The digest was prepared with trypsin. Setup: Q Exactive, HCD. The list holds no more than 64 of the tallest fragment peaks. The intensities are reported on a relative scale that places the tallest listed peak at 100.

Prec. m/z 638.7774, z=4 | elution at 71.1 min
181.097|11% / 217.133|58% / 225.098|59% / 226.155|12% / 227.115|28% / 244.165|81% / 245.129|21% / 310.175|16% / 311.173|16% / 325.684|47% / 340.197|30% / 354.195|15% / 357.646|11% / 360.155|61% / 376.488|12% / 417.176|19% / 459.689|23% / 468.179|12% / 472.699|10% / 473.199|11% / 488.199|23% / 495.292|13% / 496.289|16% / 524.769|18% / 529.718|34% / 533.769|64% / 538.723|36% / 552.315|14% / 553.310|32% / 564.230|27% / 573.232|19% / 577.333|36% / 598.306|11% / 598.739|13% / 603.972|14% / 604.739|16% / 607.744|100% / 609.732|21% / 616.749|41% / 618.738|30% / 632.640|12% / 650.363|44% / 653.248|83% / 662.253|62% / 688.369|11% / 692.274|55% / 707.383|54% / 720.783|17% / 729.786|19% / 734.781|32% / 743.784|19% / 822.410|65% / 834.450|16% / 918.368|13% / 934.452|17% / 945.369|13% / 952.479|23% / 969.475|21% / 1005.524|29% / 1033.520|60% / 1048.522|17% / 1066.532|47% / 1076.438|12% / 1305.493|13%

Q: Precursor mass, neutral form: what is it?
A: The expression (m/z − 1.00728) × 4 evaluates to 2551.080 Da.

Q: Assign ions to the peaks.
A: 217.133: int(PF-CO) | 225.098: b2 | 227.115: y2 | 245.129: int(PF) | 311.173: int(PGGV) | 325.684: y7++ | 340.197: y3 | 354.195: y8++ | 360.155: int(PFD) | 417.176: int(PFDG) | 459.689: b9++ | 488.199: b10++ | 495.292: int(PGGVLA) | 496.289: y5 | 524.769: y11-H2O++ | 529.718: b11-H2O++ | 533.769: y11++ | 538.723: b11++ | 553.310: y6 | 609.732: b12-H2O++ | 618.738: b12++ | 650.363: y7 | 653.248: b13-H2O++ | 662.253: b13++ | 692.274: b7 | 707.383: y8 | 734.781: b14-H2O++ | 743.784: b14++ | 822.410: y9 | 918.368: b9 | 969.475: y10 | 1048.522: y11-H2O | 1066.532: y11 | 1076.438: b11 | 1305.493: b13-H2O

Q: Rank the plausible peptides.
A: SHGGTHDPEGTC[Carbamidomethyl]SYPFDGPGGVLAH (very strong, 99%)

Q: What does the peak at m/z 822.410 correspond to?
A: The peak at m/z 822.410 is y9: the last 9 residues (DGPGGVLAH), charge 1+.

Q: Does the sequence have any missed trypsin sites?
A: Missed cleavages: none.

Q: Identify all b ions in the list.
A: b2, b7, b9, b10, b11, b12, b13 and b14.